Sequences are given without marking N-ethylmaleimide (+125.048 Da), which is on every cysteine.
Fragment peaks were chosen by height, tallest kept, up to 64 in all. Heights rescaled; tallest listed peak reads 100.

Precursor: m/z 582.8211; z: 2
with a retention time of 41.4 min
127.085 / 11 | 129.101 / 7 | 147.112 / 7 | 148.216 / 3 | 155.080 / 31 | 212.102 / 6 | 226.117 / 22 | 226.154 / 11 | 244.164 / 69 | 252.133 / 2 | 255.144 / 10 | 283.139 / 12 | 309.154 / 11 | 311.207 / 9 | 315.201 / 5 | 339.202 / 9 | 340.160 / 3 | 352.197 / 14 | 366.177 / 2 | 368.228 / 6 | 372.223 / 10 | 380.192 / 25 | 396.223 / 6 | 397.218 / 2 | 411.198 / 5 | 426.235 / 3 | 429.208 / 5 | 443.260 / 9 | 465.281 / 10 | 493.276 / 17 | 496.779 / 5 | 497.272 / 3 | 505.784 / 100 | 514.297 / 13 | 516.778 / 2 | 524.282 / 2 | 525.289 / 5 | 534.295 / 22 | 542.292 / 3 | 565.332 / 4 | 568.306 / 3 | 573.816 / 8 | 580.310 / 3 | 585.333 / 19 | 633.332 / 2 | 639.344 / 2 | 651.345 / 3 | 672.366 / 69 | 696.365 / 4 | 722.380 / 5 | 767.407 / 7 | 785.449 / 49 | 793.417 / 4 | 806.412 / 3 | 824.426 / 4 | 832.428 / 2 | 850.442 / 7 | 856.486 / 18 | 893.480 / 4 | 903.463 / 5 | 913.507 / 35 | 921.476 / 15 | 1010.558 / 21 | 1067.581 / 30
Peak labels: y1 147.112 | y2 244.164 | y3 315.201 | y4 372.223 | y5 443.260 | y6 514.297 | y7 585.333 | y8 672.366 | y9 785.449 | y10 856.486 | y11 913.507 | y12 1010.558 | y12++ 505.784 | y13 1067.581 | y13++ 534.295 | b2 155.080 | b3 252.133 | b4 309.154 | b5 380.192 | b6 493.276 | b7 580.310 | b8 651.345 | b9 722.380 | b10 793.417 | b11 850.442 | b12 921.476 | y1-H2O 129.101 | y2-H2O 226.154 | y5-NH3 426.235 | y6-NH3 497.272 | y7-NH3 568.306 | y12-H2O++ 496.779 | y13-H2O++ 525.289 | b8-H2O 633.332 | b11-H2O 832.428 | b12-H2O 903.463 | a2 127.085 | a5 352.197 | a6 465.281 | a12 893.480 | prec-H2O++ 573.816 | internal GPG 212.102 | internal PGA 226.117 | internal GPGA 283.139 | internal PGAL 339.202
Peptide call: PGPGALSAAAGAPK (very strong, 99%)
PTMs: none | Molecular formula: C51H85N15O16 | Precursor error: -1.9 ppm | Matched intensity: 90% | Bond coverage: 13 of 13 | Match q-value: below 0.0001 | Termini: one end was not made by the enzyme | Residues whose order the peaks leave open: none

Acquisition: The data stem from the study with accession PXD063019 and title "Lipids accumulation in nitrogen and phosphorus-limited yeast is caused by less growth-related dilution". The study's record names Yarrowia lipolytica and Rhodotorula toruloides. Recorded for this sample: strain: IFO0880; material: cells; method: label-free data-dependent acquisition, Orbitrap Fusion Lumos. Digested with trypsin. Peptide fragmentation: HCD.